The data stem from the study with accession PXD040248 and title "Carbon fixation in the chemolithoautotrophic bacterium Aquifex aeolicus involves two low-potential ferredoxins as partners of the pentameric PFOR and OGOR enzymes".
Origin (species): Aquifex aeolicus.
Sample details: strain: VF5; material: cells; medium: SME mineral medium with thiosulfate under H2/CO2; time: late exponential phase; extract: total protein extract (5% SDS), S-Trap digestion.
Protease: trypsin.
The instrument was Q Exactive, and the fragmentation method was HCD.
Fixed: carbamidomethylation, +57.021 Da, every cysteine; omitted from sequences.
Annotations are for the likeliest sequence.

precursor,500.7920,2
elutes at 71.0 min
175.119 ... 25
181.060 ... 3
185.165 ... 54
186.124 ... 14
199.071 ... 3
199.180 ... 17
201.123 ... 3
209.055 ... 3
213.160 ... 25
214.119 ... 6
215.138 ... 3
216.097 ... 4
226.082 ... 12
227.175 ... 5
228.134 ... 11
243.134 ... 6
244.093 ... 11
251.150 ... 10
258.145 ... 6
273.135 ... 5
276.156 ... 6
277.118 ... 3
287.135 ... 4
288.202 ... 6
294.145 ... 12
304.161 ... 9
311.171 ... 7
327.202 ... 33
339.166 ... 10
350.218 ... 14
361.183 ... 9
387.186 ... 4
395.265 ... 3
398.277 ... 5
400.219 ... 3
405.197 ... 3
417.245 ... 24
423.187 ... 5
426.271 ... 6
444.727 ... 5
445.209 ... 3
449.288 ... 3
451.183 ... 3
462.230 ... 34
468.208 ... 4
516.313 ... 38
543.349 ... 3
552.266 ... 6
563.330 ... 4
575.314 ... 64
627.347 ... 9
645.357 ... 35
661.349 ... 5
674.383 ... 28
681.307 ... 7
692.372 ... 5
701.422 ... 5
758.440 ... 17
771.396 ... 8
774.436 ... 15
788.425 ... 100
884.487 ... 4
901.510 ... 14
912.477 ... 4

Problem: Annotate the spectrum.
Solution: 175.119 is y1 +R, 304.161 is y2 +E, 361.183 is y3 +G, 462.230 is y4 +T, 575.314 is y5 +I, 674.383 is y6 +V, 788.425 is y7 +N, 901.510 is y8 +L, 213.160 is b2 +VL, 327.202 is b3 +N, 426.271 is b4 +V, 287.135 is y2-NH3, 771.396 is y7-NH3, 884.487 is y8-NH3, 185.165 is a2, 398.277 is a4, 186.124 is int(NV-CO), 214.119 is int(NV), 215.138 is int(IT), 228.134 is int(LN)

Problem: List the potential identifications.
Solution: VLNVITGER
How sure: 99%